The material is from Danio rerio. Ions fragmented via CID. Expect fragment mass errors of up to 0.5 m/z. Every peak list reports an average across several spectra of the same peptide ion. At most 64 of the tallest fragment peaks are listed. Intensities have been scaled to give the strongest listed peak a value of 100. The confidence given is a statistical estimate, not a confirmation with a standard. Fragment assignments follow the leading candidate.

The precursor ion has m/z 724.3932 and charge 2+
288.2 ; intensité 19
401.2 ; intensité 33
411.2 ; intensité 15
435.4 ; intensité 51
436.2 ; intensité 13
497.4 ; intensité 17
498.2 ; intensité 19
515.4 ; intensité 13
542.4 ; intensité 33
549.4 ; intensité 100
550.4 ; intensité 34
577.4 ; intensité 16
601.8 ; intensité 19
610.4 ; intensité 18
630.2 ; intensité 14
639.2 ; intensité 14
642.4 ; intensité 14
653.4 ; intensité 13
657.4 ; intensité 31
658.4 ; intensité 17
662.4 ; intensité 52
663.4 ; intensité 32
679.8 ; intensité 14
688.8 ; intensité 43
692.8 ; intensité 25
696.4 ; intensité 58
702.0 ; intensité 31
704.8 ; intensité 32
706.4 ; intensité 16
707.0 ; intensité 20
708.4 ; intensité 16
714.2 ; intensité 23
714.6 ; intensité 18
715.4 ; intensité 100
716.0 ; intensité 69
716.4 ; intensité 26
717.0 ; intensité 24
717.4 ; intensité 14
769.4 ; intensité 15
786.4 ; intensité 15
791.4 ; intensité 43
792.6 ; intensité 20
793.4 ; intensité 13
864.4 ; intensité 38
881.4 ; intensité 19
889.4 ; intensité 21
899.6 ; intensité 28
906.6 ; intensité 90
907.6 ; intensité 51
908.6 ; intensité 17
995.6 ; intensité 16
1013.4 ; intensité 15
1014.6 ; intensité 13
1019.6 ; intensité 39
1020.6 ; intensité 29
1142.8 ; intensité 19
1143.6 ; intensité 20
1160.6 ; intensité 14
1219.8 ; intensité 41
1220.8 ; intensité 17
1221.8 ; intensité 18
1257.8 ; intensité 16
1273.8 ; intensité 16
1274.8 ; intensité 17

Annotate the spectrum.
715.4 (p-H2O 2+) | 549.4 (y4) | 906.6 (y7) | 662.4 (y5) | 435.4 (y3) | 907.6 (y7 13C) | 791.4 (y6) | 1219.8 (y10) | 1019.6 (y8) | 550.4 (y4 13C) | 542.4 (b5) | 657.4 (b6) | 1020.6 (y8 13C) | 899.6 (b8) | 1143.6 (b10-NH3) | 792.6 (y6 13C) | 288.2 (y2 or a3) | 881.4 (b8-H2O) | 610.4 (y10 2+) | 1220.8 (y10 13C) | 658.4 (b6 13C) | 995.6 (b9-H2O) | 1273.8 (b11) | 411.2 (b4-H2O) | 1013.4 (b9) | 786.4 (b7) | 1160.6 (b10) | 436.2 (y3 13C)

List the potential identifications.
VESLLDEINFLR (high, 99%)

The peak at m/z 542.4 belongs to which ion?
m/z 542.4 represents b5, namely the first 5 residues (VESLL), charge 1+.

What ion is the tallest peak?
The signal at m/z 715.4 is annotated p-H2O 2+: the whole peptide after loss of water.

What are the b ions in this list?
b5, b6, b7, b8, b9, b10 and b11.

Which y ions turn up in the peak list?
y3, y4, y5, y6, y7, y8 and y10.